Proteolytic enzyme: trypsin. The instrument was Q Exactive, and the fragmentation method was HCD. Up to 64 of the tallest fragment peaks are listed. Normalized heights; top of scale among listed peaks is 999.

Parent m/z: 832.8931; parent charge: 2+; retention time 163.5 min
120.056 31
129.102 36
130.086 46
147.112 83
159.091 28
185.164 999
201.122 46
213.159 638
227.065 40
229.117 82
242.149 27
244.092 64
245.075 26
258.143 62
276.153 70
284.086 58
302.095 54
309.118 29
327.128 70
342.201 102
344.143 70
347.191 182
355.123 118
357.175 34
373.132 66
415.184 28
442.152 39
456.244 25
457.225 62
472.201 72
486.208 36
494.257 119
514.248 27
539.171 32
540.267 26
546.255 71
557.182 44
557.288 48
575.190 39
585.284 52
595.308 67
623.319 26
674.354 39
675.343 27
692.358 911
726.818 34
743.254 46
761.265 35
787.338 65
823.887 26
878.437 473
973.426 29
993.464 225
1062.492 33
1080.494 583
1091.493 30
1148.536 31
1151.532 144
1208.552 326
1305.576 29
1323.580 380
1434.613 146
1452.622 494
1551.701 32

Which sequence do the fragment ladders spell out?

For the precursor at m/z 832.8931 in charge state 2+, the neutral mass is 1663.772 Da.

y ions: C-terminus first, starting mass water plus a proton (19.018):
y1 147.112: +128.094 = K
y2 276.153: +129.041 = E
y3 347.191: +71.038 = A
y4 494.257: +147.066 = F
y5 595.308: +101.051 = T
y6 692.358: +97.050 = P
y7 878.437: +186.079 = W
y8 993.464: +115.027 = D
y9 1080.494: +87.030 = S
y10 1151.532: +71.038 = A
y11 1208.552: +57.020 = G
y12 1323.580: +115.028 = D
y13 1452.622: +129.042 = E
y14 1551.701: +99.079 = V
MH+ - last y ion: 113.08 = L/I

Reading from the N-terminal end, the b series starts at a proton (1.007):
b2 213.159: +212.152 = a gap (could be L/I + V, in either order)
b3 342.201: +129.042 = E
b4 457.225: +115.024 = D
b5 514.248: +57.023 = G
b6 585.284: +71.036 = A
b8 787.338: +202.054 = a gap (could be D + S, in either order)
b9 973.426: +186.088 = W

IVEDGASDWPTFAEK, calculated mass 1663.773 Da, is the peptide that was matched. Note that the steps do not separate L from I.

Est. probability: 99%
Interpreted peaks: y1-H2O 129.102 | y1-NH3 130.086 | y1 147.112 | Imm-W 159.091 | a2 185.164 | internal VE-CO 201.122 | b2 213.159 | internal ED-H2O 227.065 | internal VE 229.117 | internal DGA 244.092 | internal ED 245.075 | y2-H2O 258.143 | y2 276.153 | internal EDG-H2O 284.086 | internal EDG 302.095 | b3 342.201 | internal VED 344.143 | y3 347.191 | internal EDGA 373.132 | b4 457.225 | y4 494.257 | b5 514.248 | internal PTFAE 546.255 | a6 557.288 | b6 585.284 | y5 595.308 | y6-H2O 674.354 | y6 692.358 | y13^2 726.818 | b8 787.338 | precursor-H2O^2 823.887 | y7 878.437 | b9 973.426 | y8 993.464 | y9-H2O 1062.492 | y9 1080.494 | y10 1151.532 | y11 1208.552 | y12-H2O 1305.576 | y12 1323.580 | y13-H2O 1434.613 | y13 1452.622 | y14 1551.701